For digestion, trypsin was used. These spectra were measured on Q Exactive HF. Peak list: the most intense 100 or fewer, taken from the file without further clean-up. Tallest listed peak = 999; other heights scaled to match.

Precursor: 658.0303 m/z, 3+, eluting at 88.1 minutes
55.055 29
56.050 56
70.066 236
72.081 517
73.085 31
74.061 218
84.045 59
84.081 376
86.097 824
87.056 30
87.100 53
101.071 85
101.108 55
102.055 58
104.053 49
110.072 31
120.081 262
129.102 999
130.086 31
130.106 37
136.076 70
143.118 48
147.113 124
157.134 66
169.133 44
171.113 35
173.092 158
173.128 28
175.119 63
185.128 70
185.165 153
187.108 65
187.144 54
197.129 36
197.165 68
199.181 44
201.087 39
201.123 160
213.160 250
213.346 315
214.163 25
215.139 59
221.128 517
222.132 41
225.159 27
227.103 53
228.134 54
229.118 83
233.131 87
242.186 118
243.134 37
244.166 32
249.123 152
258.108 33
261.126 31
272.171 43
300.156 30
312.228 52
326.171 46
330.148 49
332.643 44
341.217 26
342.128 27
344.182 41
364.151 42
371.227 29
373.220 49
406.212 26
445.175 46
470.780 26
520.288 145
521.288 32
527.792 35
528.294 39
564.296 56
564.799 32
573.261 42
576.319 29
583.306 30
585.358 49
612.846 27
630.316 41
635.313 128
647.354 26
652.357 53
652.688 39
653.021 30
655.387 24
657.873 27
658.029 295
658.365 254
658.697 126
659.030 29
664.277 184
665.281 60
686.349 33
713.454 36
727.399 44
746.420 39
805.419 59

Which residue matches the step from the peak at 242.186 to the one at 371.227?
The separation is 129.041, consistent with glutamate (E) at residue mass 129.043.

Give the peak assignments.
* 86.10 = L/I immonium
* 84.08 = K-NH3 immonium
* 658.03 = precursor+++
* 120.08 = F immonium
* 658.37 = precursor+++ 13C
* 70.07 = P immonium
* 74.06 = T immonium
* 520.29 = y4+
* 635.31 = y5+
* 658.70 = precursor+++ 13C2
* 242.19 = b2+
* 175.12 = y1+
* 84.05 = E-H2O immonium
* 805.42 = y7+
* 102.06 = E immonium
* 101.11 = a1+
* 652.36 = precursor-NH3+++
* 87.10 = L/I immonium 13C
* 373.22 = y3+
* 585.36 = b5+
* 326.17 = int(IET-H2O)
* 272.17 = y2+
* 364.15 = int(DFT)
* 344.18 = int(IET)
* 630.32 = y11++
* 528.29 = b9++ 13C
* 652.69 = precursor-NH3+++ 13C
* 713.45 = b6+
* 527.79 = b9++
* 521.29 = y4+ 13C
* 653.02 = precursor-NH3+++ 13C2
* 659.03 = precursor+++ 13C3
* 371.23 = b3+
* 225.16 = b2-NH3+
* 342.13 = int(PED)
* 612.85 = b11++

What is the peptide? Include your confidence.
KIETLKPEDLGLDFTPR
Reliability: 0.99
Runners-up: -

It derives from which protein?
Probable electron transfer flavoprotein subunit beta (CNAG_01870, J9VXD6), residues 215 to 231.